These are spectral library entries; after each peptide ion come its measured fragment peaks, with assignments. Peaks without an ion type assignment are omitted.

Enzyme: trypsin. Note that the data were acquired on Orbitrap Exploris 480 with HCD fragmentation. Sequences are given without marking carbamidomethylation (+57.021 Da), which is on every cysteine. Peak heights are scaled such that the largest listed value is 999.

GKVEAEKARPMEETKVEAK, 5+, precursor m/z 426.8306
102.055	236	imm E
129.103	999	y1-H2O
130.087	87	y1-NH3
147.113	104	y1
186.124	111	b2
201.123	76	y2-NH3
218.150	149	y2
223.635	42	y4(2+)
329.182	78	y3-H2O
338.205	135	y6(2+)
347.193	56	y3
423.229	138	precursor-H2O(5+)
423.426	153	precursor-NH3(5+)
423.628	134	precursor-NH3(5+) iso1
423.827	61	precursor-NH3(5+) iso2
424.030	62	precursor-NH3(5+) iso3
446.262	126	y4
463.577	80	y12(3+)
485.914	106	b13(3+)
506.277	51	y13(3+)
506.612	68	y13(3+) iso1
572.971	171	y15(3+)
615.982	124	y16(3+)
728.368	44	b13(2+)
728.868	55	b13(2+) iso1
778.894	51	b14(2+)
How sure: 0.99

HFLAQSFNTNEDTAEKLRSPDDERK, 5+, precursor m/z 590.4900
101.071	135	imm Q
110.071	99	imm H
120.081	999	imm F
129.102	79	y1-H2O
188.103	79	int(QS-CO)
198.088	43	int(QS-H2O)
216.098	124	int(QS)
262.119	48	int(FN)
285.133	143	b2
299.160	88	b5(2+)
333.671	164	b6-H2O(2+)
342.677	61	b6(2+)
380.209	58	b3-H2O
398.219	135	b3
432.256	170	y3
469.256	300	b4
515.607	68	y13(3+)
558.295	63	y9(2+)
596.964	70	y15(3+)
597.312	277	b5
622.342	48	y10(2+)
634.977	192	y16(3+)
666.335	280	b6-H2O
668.661	316	y17(3+)
684.347	283	b6
686.864	51	y11(2+)
706.674	438	y18(3+)
722.383	62	y12(2+)
755.697	88	y19(3+)
784.712	72	y20(3+)
830.421	181	y14(2+)
886.433	43	y15-NH3(2+)
894.942	168	y15(2+)
943.451	44	y16-NH3(2+)
951.961	163	y16(2+)
1051.002	53	y18-NH3(2+)
How sure: 0.99